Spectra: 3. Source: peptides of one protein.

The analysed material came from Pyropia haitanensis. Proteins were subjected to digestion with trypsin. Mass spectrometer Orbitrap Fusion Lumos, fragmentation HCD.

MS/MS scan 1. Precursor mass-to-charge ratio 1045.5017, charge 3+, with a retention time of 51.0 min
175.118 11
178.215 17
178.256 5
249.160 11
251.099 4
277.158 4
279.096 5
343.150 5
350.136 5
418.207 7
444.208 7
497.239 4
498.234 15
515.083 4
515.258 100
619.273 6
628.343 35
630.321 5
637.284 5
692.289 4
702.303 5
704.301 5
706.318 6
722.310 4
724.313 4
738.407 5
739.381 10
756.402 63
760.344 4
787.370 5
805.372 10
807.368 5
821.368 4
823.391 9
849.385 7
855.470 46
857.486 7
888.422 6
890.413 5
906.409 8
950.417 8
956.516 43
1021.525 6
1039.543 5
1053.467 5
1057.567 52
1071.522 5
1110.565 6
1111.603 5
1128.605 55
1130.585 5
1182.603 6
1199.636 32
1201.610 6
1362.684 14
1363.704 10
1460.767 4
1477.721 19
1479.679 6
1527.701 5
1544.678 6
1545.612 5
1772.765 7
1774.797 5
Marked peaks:
mz,ion
175.118,y1+ +R
418.207,y4+ +GGE
515.258,y5+ +P
628.343,y6+ +L
756.402,y7+ +Q
855.470,y8+ +V
956.516,y9+ +T
1057.567,y10+ +T
1128.605,y11+ +A
1199.636,y12+ +A
1362.684,y13+ +Y
1477.721,y14+ +D
739.381,y14++
277.158,b2+ +LY
637.284,b6+
724.313,b7+ +S
823.391,b8+ +V
1544.678,b15+
1772.765,b17+ +ID
497.239,y5-H2O+
498.234,y5-NH3+
1039.543,y10-H2O+
1182.603,y12-NH3+
619.273,b6-H2O+
706.318,b7-H2O+
805.372,b8-H2O+
906.409,b9-H2O+
249.160,a2+
279.096,internal DY
350.136,internal DYA
Leading candidate: LYSDGTSVTFEETGGIDYAATTVQLPGGER (99%)

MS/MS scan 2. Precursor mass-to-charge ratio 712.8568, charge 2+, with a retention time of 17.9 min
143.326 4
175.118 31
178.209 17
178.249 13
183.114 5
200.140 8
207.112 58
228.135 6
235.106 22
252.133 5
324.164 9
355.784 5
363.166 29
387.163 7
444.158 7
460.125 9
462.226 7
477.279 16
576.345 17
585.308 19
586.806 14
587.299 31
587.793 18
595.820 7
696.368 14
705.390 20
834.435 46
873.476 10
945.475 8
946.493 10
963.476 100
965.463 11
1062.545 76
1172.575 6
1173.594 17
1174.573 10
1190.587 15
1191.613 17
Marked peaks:
mz,ion
175.118,y1+ +R
477.279,y4+ +SSK
576.345,y5+ +V
705.390,y6+ +E
834.435,y7+ +E
963.476,y8+ +E
1062.545,y9+ +V
1190.587,y10+ +Q
235.106,b2+ +SF
363.166,b3+ +Q
462.226,b4+ +V
945.475,y8-H2O+
1172.575,y10-H2O+
1173.594,y10-NH3+
586.806,y10-H2O++
587.299,y10-NH3++
207.112,a2+
200.140,internal QV-CO
228.135,internal QV
Leading candidate: SFQVEEEVSSKR (99%)

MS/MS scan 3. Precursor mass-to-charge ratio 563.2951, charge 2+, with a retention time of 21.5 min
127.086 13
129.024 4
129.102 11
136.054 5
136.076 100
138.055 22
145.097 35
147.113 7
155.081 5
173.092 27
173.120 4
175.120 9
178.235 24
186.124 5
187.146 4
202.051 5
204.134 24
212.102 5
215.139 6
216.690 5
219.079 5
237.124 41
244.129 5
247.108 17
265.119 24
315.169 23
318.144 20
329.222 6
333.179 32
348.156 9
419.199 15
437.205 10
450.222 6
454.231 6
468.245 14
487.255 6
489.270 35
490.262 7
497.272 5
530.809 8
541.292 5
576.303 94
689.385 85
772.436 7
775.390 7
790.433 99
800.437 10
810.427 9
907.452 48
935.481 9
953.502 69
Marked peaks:
mz,ion
147.113,y1+ +K
204.134,y2+ +G
333.179,y3+ +E
489.270,y5+ +GV
576.303,y6+ +S
689.385,y7+ +L
790.433,y8+ +T
953.502,y9+ +Y
173.092,b2+ +AT
437.205,b4+ +YT
129.102,y1-H2O+
186.124,y2-H2O+
315.169,y3-H2O+
935.481,y9-H2O+
468.245,y9-H2O++
155.081,b2-H2O+
318.144,b3-H2O+
419.199,b4-H2O+
775.390,b8-H2O+
145.097,a2+
187.146,internal TL-CO
215.139,internal TL
237.124,internal TY-CO
244.129,internal SGV
247.108,internal TY-H2O
265.119,internal TY
136.076,Imm-Y
Leading candidate: ATYTLSGVEGK (99%)

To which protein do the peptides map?
Uncharacterized protein (I4F81_007518, A0ACC3C4B0, Pyropia yezoensis).

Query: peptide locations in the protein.
SFQVEEEVSSKR (371-382), ATYTLSGVEGK (399-409), LYSDGTSVTFEETGGIDYAATTVQLPGGER (410-439).

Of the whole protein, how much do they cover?
Together they cover 53 out of 574 residues (9%).